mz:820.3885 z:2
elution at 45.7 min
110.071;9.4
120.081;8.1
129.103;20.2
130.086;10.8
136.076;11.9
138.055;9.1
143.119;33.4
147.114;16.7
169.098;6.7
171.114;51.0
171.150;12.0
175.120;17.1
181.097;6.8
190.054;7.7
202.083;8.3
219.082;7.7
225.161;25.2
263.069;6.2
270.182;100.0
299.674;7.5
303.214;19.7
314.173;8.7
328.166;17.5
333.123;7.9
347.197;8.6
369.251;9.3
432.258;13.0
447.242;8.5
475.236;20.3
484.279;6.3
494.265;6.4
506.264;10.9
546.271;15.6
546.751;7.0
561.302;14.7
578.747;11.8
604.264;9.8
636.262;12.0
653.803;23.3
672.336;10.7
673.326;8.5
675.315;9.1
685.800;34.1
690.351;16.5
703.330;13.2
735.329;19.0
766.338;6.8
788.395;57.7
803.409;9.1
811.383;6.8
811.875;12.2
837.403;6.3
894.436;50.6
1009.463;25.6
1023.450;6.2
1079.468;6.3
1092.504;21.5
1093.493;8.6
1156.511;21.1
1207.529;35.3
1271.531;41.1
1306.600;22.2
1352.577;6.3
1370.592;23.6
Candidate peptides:
#1 GLVVDM(ox)DGFEEERK (99%)
PTMs: oxidation on M6; Theoretical neutral mass: 1638.7559 Da; Intensity explained: 69%; Cleavages seen: 12 of 13; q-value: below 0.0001; Organism: Homo sapiens; Residues the ladder does not order: G1-L2
Annotated peaks:
  120.081 Imm-F
  129.103 y1-H2O
  130.086 y1-NH3
  143.119 a2
  147.114 y1
  171.114 b2
  263.069 int(DM(ox))
  270.182 b3
  303.214 y2
  314.173 int(VVD)
  369.251 b4
  432.258 y3
  484.279 b5
  546.751 y9-CH4SO 2+
  561.302 y4
  578.747 y9 2+
  604.264 y10-CH4SO 2+
  636.262 y10 2+
  653.803 y11-CH4SO 2+
  672.336 y5-H2O
  673.326 y5-NH3
  685.800 y11 2+
  690.351 y5
  735.329 y12 2+
  811.383 p-H2O 2+
  811.875 p-NH3 2+
  837.403 y6
  894.436 y7
  1009.463 y8
  1079.468 b10
  1092.504 y9-CH4SO
  1156.511 y9
  1207.529 y10-CH4SO
  1271.531 y10
  1306.600 y11-CH4SO
  1352.577 y11-H2O
  1370.592 y11

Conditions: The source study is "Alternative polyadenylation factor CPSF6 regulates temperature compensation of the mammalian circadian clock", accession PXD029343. Taxonomy: Homo sapiens. Sample details: strain: U-2 OS; material: cells. Proteolysis was carried out with trypsin. Instrument = Q Exactive HF; fragmentation = HCD.